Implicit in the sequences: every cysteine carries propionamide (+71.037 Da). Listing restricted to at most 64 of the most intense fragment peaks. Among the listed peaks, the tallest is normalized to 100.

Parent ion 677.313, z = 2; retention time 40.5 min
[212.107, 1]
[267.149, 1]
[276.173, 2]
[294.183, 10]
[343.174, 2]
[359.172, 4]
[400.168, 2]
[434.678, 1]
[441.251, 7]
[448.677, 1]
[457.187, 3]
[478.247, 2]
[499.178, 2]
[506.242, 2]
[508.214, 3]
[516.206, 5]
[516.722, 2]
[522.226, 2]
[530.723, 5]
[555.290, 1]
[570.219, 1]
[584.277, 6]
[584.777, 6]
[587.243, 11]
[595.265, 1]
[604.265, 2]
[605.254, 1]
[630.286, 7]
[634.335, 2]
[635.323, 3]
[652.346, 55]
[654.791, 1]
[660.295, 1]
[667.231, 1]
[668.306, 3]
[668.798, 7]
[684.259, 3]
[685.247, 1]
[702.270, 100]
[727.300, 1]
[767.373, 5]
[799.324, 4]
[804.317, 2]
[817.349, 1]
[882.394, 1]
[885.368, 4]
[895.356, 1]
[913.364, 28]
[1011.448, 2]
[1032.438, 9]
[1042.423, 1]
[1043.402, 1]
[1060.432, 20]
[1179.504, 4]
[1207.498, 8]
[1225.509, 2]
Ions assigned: y2-H2O = 276.173, y2 = 294.183, b3 = 343.174, int(PNF) = 359.172, b7 2+ = 400.168, y3 = 441.251, b8-NH3 2+ = 448.677, b8 2+ = 457.187, int(PNFF) = 506.242, int(DRED) = 516.206, b9 2+ = 530.723, y4 = 555.290, b5-NH3 = 570.219, y9 2+ = 584.277, y9 2+ isotope = 584.777, b5 = 587.243, b10 2+ = 604.265, y5-NH3 = 635.323, y5 = 652.346, precursor-H2O 2+ = 668.306, precursor-NH3 2+ = 668.798, b6-H2O = 684.259, b6-NH3 = 685.247, b6 = 702.270, y6 = 767.373, b7 = 799.324, y7 = 882.394, a8 = 885.368, b8-H2O = 895.356, b8 = 913.364, y8 = 1011.448, a9 = 1032.438, b9-H2O = 1042.423, b9-NH3 = 1043.402, b9 = 1060.432, a10 = 1179.504, b10 = 1207.498
Proposed sequence: ADREDDPNFFK - confident
Formula: C59H84N16O21; Calculated monoisotopic mass: 1352.5997 Da; Backbone bonds with an ion: 9 of 10; Termini: one end was not made by the enzyme; Stretches of unproven order: A1-D2

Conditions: The sample was obtained from Homo sapiens. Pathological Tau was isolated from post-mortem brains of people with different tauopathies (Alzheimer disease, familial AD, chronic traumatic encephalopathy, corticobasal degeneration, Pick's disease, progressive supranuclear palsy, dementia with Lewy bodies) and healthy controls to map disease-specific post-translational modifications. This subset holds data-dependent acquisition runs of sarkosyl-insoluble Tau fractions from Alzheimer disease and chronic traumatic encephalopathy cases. The sample: material: cerebral cortex; clinical group: Alzheimer disease; extract: sarkosyl-insoluble fraction. Digestion of the proteins employed trypsin. Recorded on timsTOF Pro.